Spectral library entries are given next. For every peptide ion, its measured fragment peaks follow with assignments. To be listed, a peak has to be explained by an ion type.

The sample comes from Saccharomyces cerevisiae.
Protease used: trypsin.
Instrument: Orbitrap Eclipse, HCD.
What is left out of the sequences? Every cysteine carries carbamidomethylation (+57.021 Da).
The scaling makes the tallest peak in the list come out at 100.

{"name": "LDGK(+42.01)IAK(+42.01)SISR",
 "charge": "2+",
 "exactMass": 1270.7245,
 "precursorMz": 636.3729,
 "peakList": [[126.0913, 47, "immonium K(ac)-NH3"], [175.1192, 11, "y1"], [201.1235, 6, "a2"], [229.1189, 9, "b2"], [262.1514, 11, "y2"], [341.2189, 8, "int(GK(+42.01)I)"], [343.1618, 20, "int(DGK(+42.01))"], [375.2358, 4, "y3"], [438.2358, 7, "b4-H2O"], [456.2461, 26, "b4"], [462.2682, 24, "y4"], [632.3740, 25, "y5"], [703.4106, 100, "y6"], [816.4949, 80, "y7"], [986.5988, 5, "y8"], [1043.6222, 20, "y9"], [1158.6498, 11, "y10"]]}
Conf.: fairly high

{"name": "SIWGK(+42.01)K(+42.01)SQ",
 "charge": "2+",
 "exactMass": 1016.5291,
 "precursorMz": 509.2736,
 "peakList": [[126.0915, 51, "immonium K(ac)-NH3"], [130.0500, 15, "y1-NH3"], [143.1180, 4, "immonium K(ac)"], [147.0766, 25, "y1"], [159.0919, 44, "immonium W"], [173.1288, 100, "a2"], [201.1237, 16, "b2"], [216.0984, 5, "y2-H2O"], [217.0826, 10, "y2-NH3"], [228.1349, 7, "int(GK(+42.01))"], [234.1090, 23, "y2"], [240.1349, 3, "int(K(+42.01)S-H2O)"], [244.1087, 4, "int(WG)"], [258.1454, 13, "int(K(+42.01)S)"], [341.2186, 8, "int(K(+42.01)K(+42.01))"], [386.2043, 6, "y3-H2O"], [398.2405, 21, "int(GK(+42.01)K(+42.01))"], [404.2146, 17, "y3"], [414.2143, 28, "int(WGK(+42.01))"], [428.2508, 4, "int(K(+42.01)K(+42.01)S)"], [444.2246, 3, "b4"], [485.2731, 6, "int(GK(+42.01)K(+42.01)S)"], [574.3216, 4, "y4"], [584.3193, 20, "int(WGK(+42.01)K(+42.01))"], [614.3302, 4, "b5"], [631.3447, 4, "y5"], [799.4077, 3, "y6-H2O"], [817.4191, 10, "y6"]]}
Conf.: fairly high